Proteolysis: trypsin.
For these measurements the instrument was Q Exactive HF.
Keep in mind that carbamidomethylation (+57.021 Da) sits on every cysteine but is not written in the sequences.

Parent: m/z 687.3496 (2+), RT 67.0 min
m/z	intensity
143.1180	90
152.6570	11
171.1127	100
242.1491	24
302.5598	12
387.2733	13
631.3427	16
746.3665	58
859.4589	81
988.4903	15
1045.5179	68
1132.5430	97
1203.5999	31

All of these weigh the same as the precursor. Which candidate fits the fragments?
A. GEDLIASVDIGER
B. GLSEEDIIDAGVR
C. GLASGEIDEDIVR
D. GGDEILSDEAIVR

Best fit: C
Compare the matched b and y ions: 0 for A, 2 for B, 10 for C and 1 for D.

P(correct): 99%
Ion assignments: a2 = 143.1180, b2 = 171.1127, b3 = 242.1491, y3 = 387.2733, y5 = 631.3427, y6 = 746.3665, y7 = 859.4589, y8 = 988.4903, y9 = 1045.5179, y10 = 1132.5430, y11 = 1203.5999